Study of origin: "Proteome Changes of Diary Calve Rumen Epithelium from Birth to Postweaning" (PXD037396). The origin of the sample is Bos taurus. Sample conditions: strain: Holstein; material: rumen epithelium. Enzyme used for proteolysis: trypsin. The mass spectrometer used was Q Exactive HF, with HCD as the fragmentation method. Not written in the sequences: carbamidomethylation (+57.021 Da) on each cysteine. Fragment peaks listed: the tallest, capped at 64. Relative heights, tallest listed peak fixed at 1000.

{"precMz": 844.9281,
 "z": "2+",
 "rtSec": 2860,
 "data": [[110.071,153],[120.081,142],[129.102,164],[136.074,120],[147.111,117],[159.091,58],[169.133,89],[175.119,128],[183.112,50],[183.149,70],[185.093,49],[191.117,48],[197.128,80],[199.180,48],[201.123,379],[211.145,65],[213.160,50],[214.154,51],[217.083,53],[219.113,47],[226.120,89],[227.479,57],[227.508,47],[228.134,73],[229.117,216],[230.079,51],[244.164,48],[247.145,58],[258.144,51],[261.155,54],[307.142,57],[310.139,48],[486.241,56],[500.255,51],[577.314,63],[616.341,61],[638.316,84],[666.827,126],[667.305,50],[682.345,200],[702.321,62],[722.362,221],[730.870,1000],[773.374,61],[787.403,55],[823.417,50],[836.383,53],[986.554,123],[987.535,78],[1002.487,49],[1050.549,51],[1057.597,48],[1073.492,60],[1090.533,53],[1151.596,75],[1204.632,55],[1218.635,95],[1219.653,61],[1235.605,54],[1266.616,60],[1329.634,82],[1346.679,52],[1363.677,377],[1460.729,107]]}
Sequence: DLPPDTALLDLQNNK + a sodium ion in place of a proton (+21.982 Da) (site open) [probable]
From protein: Decorin (DCN, P21793) | Taxon: Bos taurus
Identified fragments: {"y1": 147.11, "y2": 261.16, "y5": 616.34, "y9": 1050.55, "y10": 1151.60, "y11": 1266.62, "y12": 1363.68, "y12++": 682.35, "y13": 1460.73, "y13++": 730.87, "y14++": 787.40, "b2": 229.12, "b8": 823.42, "b10": 1073.49, "y1-H2O": 129.10, "y13-NH3++": 722.36, "a2": 201.12, "internal LP-CO": 183.15, "internal LP": 211.15, "internal DT": 217.08, "internal PPD": 310.14}